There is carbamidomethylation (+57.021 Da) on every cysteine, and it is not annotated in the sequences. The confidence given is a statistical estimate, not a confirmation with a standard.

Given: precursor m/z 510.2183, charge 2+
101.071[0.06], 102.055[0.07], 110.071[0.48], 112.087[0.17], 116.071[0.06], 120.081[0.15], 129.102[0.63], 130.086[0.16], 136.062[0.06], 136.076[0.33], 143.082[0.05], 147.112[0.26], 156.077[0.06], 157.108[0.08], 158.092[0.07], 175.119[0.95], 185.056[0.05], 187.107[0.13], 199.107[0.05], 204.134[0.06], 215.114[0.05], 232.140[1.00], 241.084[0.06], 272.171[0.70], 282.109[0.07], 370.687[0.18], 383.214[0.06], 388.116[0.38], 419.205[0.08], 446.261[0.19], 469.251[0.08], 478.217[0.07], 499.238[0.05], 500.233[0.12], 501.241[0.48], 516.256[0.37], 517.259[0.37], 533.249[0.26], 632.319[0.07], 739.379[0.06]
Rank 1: (pyro)-QEM(ox)VNM(ox)PR
Match confidence: 99%
Other candidates: -
PTMs: cyclisation to pyroglutamate on the N-terminus, oxidation on M3 and oxidation on M6
Monoisotopic mass: 1018.4212 Da
Precursor error: +0.8 ppm
Matched intensity: 36%
Protein match: Focadhesin (Focad, A2AKG8)
Precursor neutral mass: 1018.422 Da
Residues whose order the peaks leave open: Q1-E2
Labelled peaks:
- y(1) +R, 175.119
- y(2) +P, 272.171
- y(3) +M(ox), 419.205
- y(4) +N, 533.249
- y(5) +V, 632.319
- b(2) +(pyro)-QE, 241.084
- b(3) +M(ox), 388.116
- y(1)-H2O, 157.108
- y(1)-NH3, 158.092
- y(4)-CH4SO, 469.251
- p-CH4SO^2+, 478.217
- imm Q, 101.071
- imm E, 102.055
- imm R-NH3, 112.087

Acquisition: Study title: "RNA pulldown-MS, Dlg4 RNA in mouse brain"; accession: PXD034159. This one is from Mus musculus. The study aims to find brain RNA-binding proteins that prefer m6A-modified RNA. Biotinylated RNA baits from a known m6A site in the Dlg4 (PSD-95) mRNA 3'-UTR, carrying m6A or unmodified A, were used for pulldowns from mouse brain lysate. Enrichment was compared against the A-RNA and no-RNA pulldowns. The enzyme used for digestion was trypsin. Instrument for these spectra: Q Exactive HF.